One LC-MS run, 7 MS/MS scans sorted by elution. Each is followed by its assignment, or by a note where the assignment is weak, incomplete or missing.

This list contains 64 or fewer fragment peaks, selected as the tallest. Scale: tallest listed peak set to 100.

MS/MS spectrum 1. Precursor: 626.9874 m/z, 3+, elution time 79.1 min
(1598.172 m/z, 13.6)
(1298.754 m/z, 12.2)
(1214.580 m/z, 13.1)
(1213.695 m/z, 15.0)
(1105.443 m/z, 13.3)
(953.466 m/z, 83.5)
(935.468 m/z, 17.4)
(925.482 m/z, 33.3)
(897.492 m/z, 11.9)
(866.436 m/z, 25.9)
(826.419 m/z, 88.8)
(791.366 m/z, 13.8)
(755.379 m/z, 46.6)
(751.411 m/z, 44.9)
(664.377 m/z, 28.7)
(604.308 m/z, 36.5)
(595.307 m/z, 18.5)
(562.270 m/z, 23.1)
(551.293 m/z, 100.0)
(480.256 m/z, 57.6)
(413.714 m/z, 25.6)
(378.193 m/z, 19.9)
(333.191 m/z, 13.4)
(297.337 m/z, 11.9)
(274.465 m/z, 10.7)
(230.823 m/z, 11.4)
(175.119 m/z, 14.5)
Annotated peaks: 175.119 is y1 +R | 333.191 is y3 +TG | 480.256 is y4 +F | 551.293 is y5 +A | 664.377 is y6 +L | 751.411 is y7 +S | 866.436 is y8 +D | 953.466 is y9 +S | 755.379 is b7 | 378.193 is b7++ | 826.419 is b8 +A | 413.714 is b8++ | 925.482 is b9 +V | 1214.580 is b12 +SDS | 935.468 is y9-H2O | 897.492 is a9
Interpretation: LRQNGGEAVSDSLAFTGR at M+1 [99%]
Bonds covered: 10 of 17 | Observed mass: 1877.940 Da (M+1 peak) | Order taken from the database: L1-E7, T16-G17

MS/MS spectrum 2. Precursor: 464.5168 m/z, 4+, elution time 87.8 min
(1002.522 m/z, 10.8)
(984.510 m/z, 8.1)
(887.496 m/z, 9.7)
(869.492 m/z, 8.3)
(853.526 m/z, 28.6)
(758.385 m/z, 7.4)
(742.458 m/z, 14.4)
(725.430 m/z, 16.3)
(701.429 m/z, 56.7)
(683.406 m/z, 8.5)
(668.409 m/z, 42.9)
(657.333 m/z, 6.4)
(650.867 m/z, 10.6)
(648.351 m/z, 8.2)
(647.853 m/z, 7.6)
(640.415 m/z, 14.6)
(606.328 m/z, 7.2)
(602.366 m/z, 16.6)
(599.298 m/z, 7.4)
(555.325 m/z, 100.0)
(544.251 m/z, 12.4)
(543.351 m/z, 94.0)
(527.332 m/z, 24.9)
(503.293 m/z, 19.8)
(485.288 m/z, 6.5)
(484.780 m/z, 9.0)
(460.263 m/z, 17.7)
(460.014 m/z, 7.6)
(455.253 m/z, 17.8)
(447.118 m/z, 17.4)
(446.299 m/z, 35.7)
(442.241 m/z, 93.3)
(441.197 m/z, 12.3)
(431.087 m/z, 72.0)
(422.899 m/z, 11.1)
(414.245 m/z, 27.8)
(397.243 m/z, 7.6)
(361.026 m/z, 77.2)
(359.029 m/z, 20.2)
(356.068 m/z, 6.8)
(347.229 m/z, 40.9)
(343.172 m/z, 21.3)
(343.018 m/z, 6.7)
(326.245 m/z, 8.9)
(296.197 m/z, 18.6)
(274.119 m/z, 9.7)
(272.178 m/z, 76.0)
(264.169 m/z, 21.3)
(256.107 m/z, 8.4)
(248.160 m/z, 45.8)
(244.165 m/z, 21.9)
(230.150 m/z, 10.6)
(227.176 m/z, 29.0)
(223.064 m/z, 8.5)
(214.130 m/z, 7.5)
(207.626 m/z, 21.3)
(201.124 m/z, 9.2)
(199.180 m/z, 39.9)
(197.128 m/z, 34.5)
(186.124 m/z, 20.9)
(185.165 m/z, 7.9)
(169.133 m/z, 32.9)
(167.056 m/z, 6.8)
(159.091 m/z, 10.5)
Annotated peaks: 248.160 is y2 +TK | 347.229 is y3 +V | 446.299 is y4 +V | 543.351 is y5 +P | 272.178 is y5++ | 887.496 is y8 +WGT | 1002.522 is y9 +N[+0.9840] | 650.867 is y12++ +LGK | 214.130 is b2 +GR | 343.172 is b3 +E | 442.241 is b4 +V | 555.325 is b5 +I | 668.409 is b6 +L | 725.430 is b7 +G | 853.526 is b8 +K | 484.780 is b9++ +N[+0.9840] | 606.328 is b11++ +WG | 230.150 is y2-H2O | 683.406 is y7-H2O | 869.492 is y8-H2O | 984.510 is y9-H2O | 647.853 is b12-H2O++ | 414.245 is a4 | 527.332 is a5 | 640.415 is a6 | 460.014 is parent-H2O++++ | 460.263 is parent-NH3++++ | 169.133 is int(PV-CO) | 186.124 is int(GK) | 197.128 is int(PV) | 199.180 is int(IL-CO) | 201.124 is int(VT) | 227.176 is int(IL) | 296.197 is int(PVV) | 326.245 is int(VIL) | 397.243 is int(TPVV) | 159.091 is immonium W | 648.351 is b12-H2O++ iso1
Interpretation: GREVILGKN[+0.9840]WGTPVVTK [99%]
Bonds covered: 13 of 16 | Observed mass: 1854.038 Da | Order taken from the database: G1-R2, W10-G11, T16-K17

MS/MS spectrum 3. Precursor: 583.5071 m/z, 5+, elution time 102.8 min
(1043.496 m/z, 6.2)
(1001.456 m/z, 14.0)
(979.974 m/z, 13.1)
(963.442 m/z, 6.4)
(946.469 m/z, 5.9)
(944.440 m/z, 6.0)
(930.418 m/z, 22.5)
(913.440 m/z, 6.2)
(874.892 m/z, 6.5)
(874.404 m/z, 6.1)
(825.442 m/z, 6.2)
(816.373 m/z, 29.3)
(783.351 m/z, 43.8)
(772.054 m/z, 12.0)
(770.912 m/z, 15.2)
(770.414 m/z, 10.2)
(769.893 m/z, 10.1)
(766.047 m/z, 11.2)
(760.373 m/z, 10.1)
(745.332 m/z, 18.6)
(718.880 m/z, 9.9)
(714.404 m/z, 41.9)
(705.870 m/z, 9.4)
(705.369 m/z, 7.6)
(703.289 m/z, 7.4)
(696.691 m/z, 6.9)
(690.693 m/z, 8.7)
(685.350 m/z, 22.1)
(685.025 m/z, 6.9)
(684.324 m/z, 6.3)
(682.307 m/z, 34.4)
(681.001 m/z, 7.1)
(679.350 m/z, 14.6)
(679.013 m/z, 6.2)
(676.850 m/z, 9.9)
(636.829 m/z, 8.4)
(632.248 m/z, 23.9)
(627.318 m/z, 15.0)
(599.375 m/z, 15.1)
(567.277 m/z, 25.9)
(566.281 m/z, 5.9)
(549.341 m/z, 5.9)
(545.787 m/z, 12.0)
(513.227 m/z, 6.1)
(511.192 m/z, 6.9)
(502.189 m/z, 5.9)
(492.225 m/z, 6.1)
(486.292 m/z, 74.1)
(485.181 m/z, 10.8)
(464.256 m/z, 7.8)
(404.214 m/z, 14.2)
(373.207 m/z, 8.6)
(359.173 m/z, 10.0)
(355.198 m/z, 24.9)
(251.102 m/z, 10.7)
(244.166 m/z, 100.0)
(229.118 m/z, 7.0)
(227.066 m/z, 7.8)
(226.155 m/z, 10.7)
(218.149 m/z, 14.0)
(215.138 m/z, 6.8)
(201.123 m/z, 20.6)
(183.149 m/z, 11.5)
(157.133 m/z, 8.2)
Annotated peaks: 244.166 is y2 +PK | 373.207 is y3 +E | 486.292 is y4 +L | 599.375 is y5 +I | 714.404 is y6 +D | 229.118 is b2 +EV | 770.912 is b14++ | 772.054 is b21+++ | 226.155 is y2-H2O | 355.198 is y3-H2O | 825.442 is y7-NH3 | 549.341 is b5-H2O | 464.256 is b9-H2O++ | 545.787 is b10-H2O++ | 627.318 is b11-H2O++ | 676.850 is b12-H2O++ | 705.369 is b13-H2O++ | 201.123 is a2 | 705.870 is b13-H2O++ iso1
Interpretation: EVKPLPGSHYYVGIKEDGTQDILEPK at M+1 [90%]
Bonds covered: 7 of 25 | Observed mass: 2912.499 Da (M+1 peak) | Order taken from the database: E1-V2, K3-I14, K15-Q20, P25-K26

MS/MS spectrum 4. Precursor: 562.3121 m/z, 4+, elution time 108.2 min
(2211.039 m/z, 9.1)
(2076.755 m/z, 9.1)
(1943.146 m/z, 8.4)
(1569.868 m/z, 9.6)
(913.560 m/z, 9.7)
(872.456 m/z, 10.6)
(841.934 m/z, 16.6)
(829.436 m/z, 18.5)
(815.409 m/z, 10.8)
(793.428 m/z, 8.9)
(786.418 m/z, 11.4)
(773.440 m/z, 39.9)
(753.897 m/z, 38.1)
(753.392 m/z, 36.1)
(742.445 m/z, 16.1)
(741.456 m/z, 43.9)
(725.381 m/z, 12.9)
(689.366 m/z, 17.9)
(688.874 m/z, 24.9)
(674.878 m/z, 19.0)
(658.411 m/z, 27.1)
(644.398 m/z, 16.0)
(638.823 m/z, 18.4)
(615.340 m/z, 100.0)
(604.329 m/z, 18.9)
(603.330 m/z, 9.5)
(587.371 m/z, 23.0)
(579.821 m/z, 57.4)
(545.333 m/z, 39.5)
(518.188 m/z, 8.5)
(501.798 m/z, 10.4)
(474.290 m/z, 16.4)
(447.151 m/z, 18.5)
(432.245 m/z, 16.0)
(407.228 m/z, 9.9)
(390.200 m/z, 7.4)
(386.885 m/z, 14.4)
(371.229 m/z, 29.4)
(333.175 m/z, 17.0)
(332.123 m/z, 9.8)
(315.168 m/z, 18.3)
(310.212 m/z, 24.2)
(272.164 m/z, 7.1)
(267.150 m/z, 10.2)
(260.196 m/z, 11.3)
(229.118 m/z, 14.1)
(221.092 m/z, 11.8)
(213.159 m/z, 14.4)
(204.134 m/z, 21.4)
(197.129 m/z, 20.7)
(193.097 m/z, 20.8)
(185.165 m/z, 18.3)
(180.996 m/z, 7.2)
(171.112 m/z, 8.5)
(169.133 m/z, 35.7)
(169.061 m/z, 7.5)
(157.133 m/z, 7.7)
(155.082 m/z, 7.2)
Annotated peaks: 204.134 is y2 +GK | 333.175 is y3 +E | 432.245 is y4 +V | 545.333 is y5 +L | 644.398 is y6 +V | 741.456 is y7 +P | 371.229 is y7++ | 579.821 is b10++ | 386.885 is b10+++ | 615.340 is b11++ +A | 688.874 is b12++ +F | 753.392 is b13++ +E | 315.168 is y3-H2O | 169.133 is int(PV-CO) | 185.165 is int(VL-CO) | 197.129 is int(PV) | 213.159 is int(VL) | 229.118 is int(VE) | 310.212 is int(PVL) | 753.897 is b13++ iso1
Interpretation: [+57.0215]-APTLHRPSIQAFEPVLVEGK [25%]; else APTLH[+57.0215]RPSIQAFEPVLVEGK [10%]
Observed mass: 2245.219 Da

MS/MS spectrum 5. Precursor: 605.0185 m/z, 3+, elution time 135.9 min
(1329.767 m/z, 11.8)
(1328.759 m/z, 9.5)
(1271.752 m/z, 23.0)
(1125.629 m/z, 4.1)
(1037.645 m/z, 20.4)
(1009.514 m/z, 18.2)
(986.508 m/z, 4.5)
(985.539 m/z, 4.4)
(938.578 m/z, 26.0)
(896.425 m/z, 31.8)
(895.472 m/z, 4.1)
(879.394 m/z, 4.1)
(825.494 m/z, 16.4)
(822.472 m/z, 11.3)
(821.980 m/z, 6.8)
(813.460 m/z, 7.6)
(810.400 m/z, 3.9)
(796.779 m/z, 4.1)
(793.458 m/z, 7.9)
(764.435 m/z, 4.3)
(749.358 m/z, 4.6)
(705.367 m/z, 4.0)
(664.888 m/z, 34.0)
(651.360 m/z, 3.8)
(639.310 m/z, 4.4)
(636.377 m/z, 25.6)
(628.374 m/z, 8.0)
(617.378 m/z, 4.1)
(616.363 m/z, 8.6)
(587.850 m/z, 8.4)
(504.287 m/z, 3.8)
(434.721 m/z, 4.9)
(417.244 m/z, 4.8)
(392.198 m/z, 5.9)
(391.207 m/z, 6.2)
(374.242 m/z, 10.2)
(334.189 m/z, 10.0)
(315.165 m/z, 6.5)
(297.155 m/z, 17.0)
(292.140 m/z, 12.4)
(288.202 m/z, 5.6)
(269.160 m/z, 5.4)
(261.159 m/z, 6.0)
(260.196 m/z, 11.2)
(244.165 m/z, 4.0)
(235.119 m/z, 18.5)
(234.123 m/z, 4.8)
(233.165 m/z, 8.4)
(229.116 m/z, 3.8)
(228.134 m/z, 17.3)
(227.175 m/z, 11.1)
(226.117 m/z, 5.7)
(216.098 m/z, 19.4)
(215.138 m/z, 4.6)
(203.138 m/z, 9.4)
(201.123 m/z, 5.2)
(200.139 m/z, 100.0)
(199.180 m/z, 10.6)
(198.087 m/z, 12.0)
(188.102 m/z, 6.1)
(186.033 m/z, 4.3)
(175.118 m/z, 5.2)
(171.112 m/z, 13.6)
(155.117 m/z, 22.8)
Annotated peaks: 260.196 is y2 +LK | 825.494 is y7 | 938.578 is y8 +I | 1037.645 is y9 +V | 587.850 is y10++ +H | 1271.752 is y11 +P | 636.377 is y11++ | 793.458 is y14++ +NTV | 228.134 is b2 +[+57.0215]-GI | 200.139 is a2 | 297.155 is int(NTV-H2O) | 315.165 is int(NTV) | 334.189 is int(VPH) | 617.378 is int(PHVIGL)
Interpretation: [+57.0215]-GINTVPHVIGLFTFLK [30%]
Observed mass: 1812.034 Da

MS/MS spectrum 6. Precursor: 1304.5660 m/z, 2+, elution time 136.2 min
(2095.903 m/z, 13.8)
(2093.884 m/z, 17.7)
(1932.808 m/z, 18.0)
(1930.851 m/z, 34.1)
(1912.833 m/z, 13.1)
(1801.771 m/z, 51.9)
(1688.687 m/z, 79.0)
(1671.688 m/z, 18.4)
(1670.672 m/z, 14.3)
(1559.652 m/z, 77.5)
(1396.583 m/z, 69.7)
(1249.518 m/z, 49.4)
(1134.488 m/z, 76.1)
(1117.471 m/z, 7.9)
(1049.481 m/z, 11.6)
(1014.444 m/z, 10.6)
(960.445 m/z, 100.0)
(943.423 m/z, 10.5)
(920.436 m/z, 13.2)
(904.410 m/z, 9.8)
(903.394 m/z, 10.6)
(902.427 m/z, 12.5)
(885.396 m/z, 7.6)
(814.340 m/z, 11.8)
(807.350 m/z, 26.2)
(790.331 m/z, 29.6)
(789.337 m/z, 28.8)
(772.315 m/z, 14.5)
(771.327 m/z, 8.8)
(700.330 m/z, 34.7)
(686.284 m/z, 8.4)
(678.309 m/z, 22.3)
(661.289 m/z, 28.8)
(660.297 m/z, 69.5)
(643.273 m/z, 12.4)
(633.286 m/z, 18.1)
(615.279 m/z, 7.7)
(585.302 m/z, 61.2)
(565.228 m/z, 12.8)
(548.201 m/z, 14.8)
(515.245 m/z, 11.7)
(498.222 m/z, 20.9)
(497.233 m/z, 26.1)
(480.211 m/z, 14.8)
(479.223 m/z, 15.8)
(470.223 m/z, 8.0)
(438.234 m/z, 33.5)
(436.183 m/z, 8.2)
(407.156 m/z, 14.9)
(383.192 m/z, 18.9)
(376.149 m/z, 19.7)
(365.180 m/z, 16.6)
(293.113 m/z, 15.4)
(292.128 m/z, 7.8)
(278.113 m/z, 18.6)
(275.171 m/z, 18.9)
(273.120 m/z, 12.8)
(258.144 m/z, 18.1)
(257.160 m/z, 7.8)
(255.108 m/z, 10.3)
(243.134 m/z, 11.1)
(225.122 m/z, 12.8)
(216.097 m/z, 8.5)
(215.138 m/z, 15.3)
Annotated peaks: 275.171 is y2 +QK | 438.234 is y3 +Y | 585.302 is y4 +F | 700.330 is y5 +D | 960.445 is y7 +PY | 1134.488 is y8 +C[+71.0371] | 1249.518 is y9 +D | 1396.583 is y10 +F | 1559.652 is y11 +Y | 1688.687 is y12 +E | 1801.771 is y13 +I | 2093.884 is y15 +YE | 243.134 is b2 +EL | 515.245 is b5 +GTN | 678.309 is b6 +Y | 807.350 is b7 +E | 920.436 is b8 +I | 1049.481 is b9 +E | 257.160 is y2-H2O | 258.144 is y2-NH3 | 943.423 is y7-NH3 | 1117.471 is y8-NH3 | 771.327 is y11-H2O++ | 1670.672 is y12-H2O | 225.122 is b2-H2O | 383.192 is b4-H2O | 497.233 is b5-H2O | 498.222 is b5-NH3 | 660.297 is b6-H2O | 789.337 is b7-H2O | 790.331 is b7-NH3 | 902.427 is b8-H2O | 215.138 is a2 | 216.097 is int(TN) | 255.108 is int(GTN-H2O) | 273.120 is int(GTN) | 278.113 is int(NY) | 292.128 is int(YQ) | 293.113 is int(YE) | 376.149 is int(PYD) | 407.156 is int(NYE) | 436.183 is int(GTNY) | 686.284 is int(PYDFY) | 814.340 is int(PYDFYQ) | 1671.688 is y12-H2O iso1
Interpretation: ELGTNYEIEYFDC[+71.0371]PYDFYQK [90%]
Bonds covered: 14 of 19 | Observed mass: 2607.117 Da | Order taken from the database: E1-L2, G3-N5, P14-Y15, Q19-K20

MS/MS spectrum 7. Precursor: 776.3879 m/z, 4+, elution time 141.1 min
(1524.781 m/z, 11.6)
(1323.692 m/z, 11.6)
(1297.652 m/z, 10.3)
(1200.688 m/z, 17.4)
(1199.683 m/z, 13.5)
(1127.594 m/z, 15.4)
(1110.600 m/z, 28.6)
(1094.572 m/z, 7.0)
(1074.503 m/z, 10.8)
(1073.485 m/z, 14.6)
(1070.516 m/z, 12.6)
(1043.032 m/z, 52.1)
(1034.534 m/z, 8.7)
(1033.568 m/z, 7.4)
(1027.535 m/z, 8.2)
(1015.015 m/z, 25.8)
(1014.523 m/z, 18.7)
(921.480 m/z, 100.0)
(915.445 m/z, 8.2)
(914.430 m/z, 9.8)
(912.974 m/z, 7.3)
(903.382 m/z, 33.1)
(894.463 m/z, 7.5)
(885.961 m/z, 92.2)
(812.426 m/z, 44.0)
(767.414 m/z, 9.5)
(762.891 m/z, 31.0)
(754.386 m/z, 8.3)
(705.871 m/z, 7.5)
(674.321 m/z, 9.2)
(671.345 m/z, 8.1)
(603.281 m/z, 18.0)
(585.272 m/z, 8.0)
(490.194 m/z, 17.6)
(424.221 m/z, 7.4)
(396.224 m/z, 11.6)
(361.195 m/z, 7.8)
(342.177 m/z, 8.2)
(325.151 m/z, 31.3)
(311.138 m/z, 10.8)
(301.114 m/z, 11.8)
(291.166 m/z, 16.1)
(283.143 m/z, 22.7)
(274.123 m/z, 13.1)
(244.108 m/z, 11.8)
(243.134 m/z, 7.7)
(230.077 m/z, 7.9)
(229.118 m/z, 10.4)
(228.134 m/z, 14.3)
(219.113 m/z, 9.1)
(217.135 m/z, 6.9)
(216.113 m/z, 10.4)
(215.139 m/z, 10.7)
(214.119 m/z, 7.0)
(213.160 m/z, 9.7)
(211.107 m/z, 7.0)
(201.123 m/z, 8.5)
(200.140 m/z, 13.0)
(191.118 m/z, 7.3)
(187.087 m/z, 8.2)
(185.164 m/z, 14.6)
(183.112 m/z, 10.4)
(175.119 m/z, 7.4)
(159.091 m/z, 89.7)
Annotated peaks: 291.166 is y3 +GSK | 914.430 is y8 | 1070.516 is y9 +R | 1297.652 is y11 +NI | 705.871 is y12++ +I | 1524.781 is y13 +N | 762.891 is y13++ | 812.426 is y14++ +V | 885.961 is y15++ +F | 921.480 is y16++ +A | 1014.523 is y17++ +W | 1043.032 is y18++ +G | 274.123 is b2 +LC[+57.0215] | 490.194 is b4 +SE | 603.281 is b5 +I | 674.321 is b6 +A | 903.382 is b8 +ND | 1073.485 is b10 +LG | 754.386 is y13-NH3++ | 912.974 is y16-NH3++ | 585.272 is b5-H2O | 191.118 is int(AF-CO) | 200.140 is int(NI-CO) | 201.123 is int(DL-CO) | 214.119 is int(VN) | 215.139 is int(EI-CO) | 216.113 is int(GW-CO) | 219.113 is int(AF) | 228.134 is int(NI) | 229.118 is int(DL) | 230.077 is int(ND) | 243.134 is int(EI) | 244.108 is int(GW) | 301.114 is int(AND) | 342.177 is int(NIN) | 159.091 is immonium W
Interpretation: LC[+57.0215]SEIANDLGWAFVNINIRPYYAEGSK at M+2 [99%]
Bonds covered: 16 of 26 | Observed mass: 3101.522 Da (M+2 peak) | Order taken from the database: L1-C2, S3-E4, N7-D8, N17-I18, P20-E24, G25-K27

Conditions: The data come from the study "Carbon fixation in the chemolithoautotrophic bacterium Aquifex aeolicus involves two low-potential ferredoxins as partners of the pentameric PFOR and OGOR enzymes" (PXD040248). organism=Aquifex aeolicus. The protease used was trypsin. Setup: Q Exactive, HCD.